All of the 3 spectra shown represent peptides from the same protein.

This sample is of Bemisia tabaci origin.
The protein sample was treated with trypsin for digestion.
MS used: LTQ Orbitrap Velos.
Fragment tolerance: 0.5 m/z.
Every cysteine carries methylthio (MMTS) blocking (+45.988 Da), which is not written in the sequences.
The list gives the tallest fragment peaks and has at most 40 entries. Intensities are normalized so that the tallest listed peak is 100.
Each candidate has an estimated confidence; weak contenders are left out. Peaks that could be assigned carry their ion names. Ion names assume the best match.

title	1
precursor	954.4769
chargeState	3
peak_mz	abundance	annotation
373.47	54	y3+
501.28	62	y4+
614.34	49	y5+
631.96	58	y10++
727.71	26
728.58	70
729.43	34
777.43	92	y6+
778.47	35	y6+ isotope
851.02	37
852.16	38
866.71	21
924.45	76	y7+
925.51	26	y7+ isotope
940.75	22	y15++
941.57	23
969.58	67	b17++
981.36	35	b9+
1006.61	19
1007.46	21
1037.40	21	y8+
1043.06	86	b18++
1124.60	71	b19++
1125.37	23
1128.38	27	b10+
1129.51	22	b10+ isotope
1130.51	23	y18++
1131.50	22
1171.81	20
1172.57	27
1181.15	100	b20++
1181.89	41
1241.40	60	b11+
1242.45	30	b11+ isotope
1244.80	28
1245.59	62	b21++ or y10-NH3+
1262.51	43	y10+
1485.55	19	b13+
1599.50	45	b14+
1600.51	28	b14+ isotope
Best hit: FINGAVDTYFIDENPQLFYLQPTR
Reliability: 0.99
Next best: none close

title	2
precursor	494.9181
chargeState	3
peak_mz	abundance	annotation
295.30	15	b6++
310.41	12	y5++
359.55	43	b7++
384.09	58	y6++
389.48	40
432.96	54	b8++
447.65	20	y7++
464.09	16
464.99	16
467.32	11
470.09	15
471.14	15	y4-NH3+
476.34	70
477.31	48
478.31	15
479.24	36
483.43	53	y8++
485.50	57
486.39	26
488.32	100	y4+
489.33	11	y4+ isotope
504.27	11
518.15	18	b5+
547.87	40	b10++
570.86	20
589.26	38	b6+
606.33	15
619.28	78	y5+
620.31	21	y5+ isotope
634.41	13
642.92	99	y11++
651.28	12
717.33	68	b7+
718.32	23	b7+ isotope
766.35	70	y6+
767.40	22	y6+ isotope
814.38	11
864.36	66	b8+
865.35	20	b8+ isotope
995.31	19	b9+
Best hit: VVGDFAQFMVQNK
Reliability: 0.99
Next best: none close

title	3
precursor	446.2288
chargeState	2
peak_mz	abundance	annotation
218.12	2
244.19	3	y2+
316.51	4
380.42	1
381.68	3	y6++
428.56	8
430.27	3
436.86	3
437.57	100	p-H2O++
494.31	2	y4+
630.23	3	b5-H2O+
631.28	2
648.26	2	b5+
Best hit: EMHIHPK
Reliability: 0.99
Next best: none close

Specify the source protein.
Pyruvate carboxylase (BEMITA_LOCUS11534, A0A7S5HG27).

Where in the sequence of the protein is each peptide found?
FINGAVDTYFIDENPQLFYLQPTR (471-494), VVGDFAQFMVQNK (926-938), EMHIHPK (1110-1116).

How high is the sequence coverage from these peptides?
They account for 44 of the protein's 1192 residues (4%).